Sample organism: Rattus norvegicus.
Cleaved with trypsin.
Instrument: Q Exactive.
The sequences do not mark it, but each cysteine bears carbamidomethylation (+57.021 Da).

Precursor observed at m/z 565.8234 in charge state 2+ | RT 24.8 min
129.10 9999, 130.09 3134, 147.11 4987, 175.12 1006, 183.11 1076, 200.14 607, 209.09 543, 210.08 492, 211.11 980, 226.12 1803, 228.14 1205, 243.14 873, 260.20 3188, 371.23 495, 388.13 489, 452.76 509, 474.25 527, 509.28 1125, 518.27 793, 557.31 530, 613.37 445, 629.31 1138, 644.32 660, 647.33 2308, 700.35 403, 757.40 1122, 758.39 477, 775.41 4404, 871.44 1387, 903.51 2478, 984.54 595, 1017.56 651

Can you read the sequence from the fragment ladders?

Taking the precursor at m/z 565.8234 with its charge of 2+, we get a neutral mass of 1129.632 Da.

y ions: C-terminus first, starting mass water plus a proton (19.018):
y1 147.11: +128.09 = K
y2 260.20: +113.09 = L/I
y4 518.27: +258.07 = tentatively E + E
y5 647.33: +129.06 = E
y6 775.41: +128.08 = K
y7 903.51: +128.10 = K
y8 1017.56: +114.05 = N
Delta mass, final y ion to intact peptide (MH+): 113.08 = L/I

The b series goes from the N-terminus, and its starting value is a proton (1.007):
b2 228.14: +227.13 = a gap, perhaps A + R, or L/I + N, or Q + V
b(n) 613.37: +385.23 = a stretch of undetermined residues
b(n) 871.44: +258.07 = tentatively E + E
b(n) 984.54: +113.10 = L/I
MH+ - H2O - last b ion: 128.09 = K

Result: LNKKE<gap 258.07>LK, incomplete where a mass is shown. Leu and Ile weigh the same, so both are written L.

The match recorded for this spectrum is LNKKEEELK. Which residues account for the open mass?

EE weighs 258.085, for the gap of 258.07.
Its calculated mass is 1129.634 Da, and the precursor gives 1129.632.

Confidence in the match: confident, 99%
Explained peaks: 129.10 [y1-H2O], 130.09 [y1-NH3], 147.11 [y1], 200.14 [a2], 211.11 [b2-NH3], 228.14 [b2], 243.14 [int. NK], 260.20 [y2], 371.23 [y3-H2O], 509.28 [y8++], 518.27 [y4], 557.31 [parent-NH3++], 613.37 [b5], 629.31 [y5-H2O], 647.33 [y5], 757.40 [y6-H2O], 758.39 [y6-NH3], 775.41 [y6], 871.44 [b7], 903.51 [y7], 984.54 [b8], 1017.56 [y8]